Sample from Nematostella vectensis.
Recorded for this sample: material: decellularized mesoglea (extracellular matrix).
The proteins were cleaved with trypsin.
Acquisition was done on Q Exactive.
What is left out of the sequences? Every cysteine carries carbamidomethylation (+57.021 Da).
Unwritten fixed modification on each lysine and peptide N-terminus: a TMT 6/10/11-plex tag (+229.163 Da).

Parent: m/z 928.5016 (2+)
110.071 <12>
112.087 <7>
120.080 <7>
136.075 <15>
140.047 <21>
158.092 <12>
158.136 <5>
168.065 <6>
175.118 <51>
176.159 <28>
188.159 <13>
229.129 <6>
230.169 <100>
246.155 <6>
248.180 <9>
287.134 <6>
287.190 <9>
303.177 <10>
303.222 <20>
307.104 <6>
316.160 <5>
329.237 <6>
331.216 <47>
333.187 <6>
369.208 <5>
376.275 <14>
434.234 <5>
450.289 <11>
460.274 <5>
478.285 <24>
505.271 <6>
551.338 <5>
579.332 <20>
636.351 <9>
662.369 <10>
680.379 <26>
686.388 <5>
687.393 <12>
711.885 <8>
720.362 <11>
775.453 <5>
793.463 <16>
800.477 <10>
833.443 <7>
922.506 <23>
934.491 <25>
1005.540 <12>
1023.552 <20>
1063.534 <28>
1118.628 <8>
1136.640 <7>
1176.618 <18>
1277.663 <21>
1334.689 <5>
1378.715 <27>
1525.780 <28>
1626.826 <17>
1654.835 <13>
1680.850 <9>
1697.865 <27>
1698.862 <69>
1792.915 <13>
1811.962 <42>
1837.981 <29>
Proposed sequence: TFTTIETITNATSAR, high, 99%
Elemental formula: C77[13C]4H135N20[15N]O28
Precursor mass error: -0.2 ppm
Matched intensity: 60%
Bond coverage: 13 of 14
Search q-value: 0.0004
Source protein: Glucose-6-phosphate isomerase (NEMVEDRAFT_v1g189712, A7SGU1)
Order not shown by the fragments: T9-N10
Identified fragments:
ion	m/z
imm(R-NH3)	112.09
imm(F)	120.08
y1-NH3	158.09
y1	175.12
y2-NH3	229.13
intact tag	230.17
y2	246.16
int TNA	287.13
a1	303.22
y3-NH3	316.16
b1	331.22
y3	333.19
y4	434.23
a2	450.29
b2-H2O	460.27
b2	478.29
y5	505.27
a3	551.34
b3	579.33
b4-H2O	662.37
b4	680.38
y7	720.36
b5-H2O	775.45
b5	793.46
y8	833.44
b6	922.51
y9	934.49
b7-H2O	1005.54
b7	1023.55
y10	1063.53
b8-H2O	1118.63
b8	1136.64
y11	1176.62
y12	1277.66
b10-NH3	1334.69
y13	1378.72
y14	1525.78